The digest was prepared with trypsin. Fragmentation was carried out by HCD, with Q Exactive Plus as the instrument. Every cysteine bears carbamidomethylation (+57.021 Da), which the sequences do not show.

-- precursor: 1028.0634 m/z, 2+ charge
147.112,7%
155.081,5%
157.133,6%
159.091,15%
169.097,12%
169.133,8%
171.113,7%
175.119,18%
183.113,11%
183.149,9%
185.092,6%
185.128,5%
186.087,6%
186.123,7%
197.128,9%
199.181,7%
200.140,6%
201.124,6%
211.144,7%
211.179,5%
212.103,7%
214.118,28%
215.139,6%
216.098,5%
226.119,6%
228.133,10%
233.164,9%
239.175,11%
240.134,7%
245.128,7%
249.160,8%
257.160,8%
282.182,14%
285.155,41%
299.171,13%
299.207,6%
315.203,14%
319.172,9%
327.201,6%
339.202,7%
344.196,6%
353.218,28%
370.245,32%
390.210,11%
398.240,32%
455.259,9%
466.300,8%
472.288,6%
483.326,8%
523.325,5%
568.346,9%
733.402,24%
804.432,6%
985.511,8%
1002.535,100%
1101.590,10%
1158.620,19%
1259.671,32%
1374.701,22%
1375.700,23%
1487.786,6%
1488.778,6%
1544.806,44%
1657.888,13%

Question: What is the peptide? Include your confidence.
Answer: GGVALIGLDTGVPTAPFVASGR (0.99)

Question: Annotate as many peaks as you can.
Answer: {"y1": 175.12, "y3": 319.17, "y4": 390.21, "y7": 733.40, "y8": 804.43, "y10": 1002.54, "y12": 1158.62, "y13": 1259.67, "y14": 1374.70, "y15": 1487.79, "y16": 1544.81, "y17": 1657.89, "b3": 214.12, "b4": 285.16, "b5": 398.24, "b7": 568.35, "y10-NH3": 985.51, "a3": 186.12, "a4": 257.16, "a5": 370.25, "internal AL-CO": 157.13, "internal AP": 169.10, "internal VP-CO": 169.13, "internal VA": 171.11, "internal AL": 185.13, "internal VP": 197.13, "internal ASG": 216.10, "internal GVA": 228.13, "internal PF": 245.13, "internal PFV": 344.20, "y14 isotope": 1375.70, "y15 isotope": 1488.78}

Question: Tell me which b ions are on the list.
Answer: b3, b4, b5 and b7.

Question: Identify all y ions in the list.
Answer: y1, y3, y4, y7, y8, y10, y12, y13, y14, y15, y16 and y17.

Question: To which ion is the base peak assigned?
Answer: Ion: y10. m/z: 1002.535. Corresponds to the last 10 residues (PTAPFVASGR), charge 1+.

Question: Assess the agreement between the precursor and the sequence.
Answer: Calculated m/z 1028.0653 implies an error of -1.8 ppm.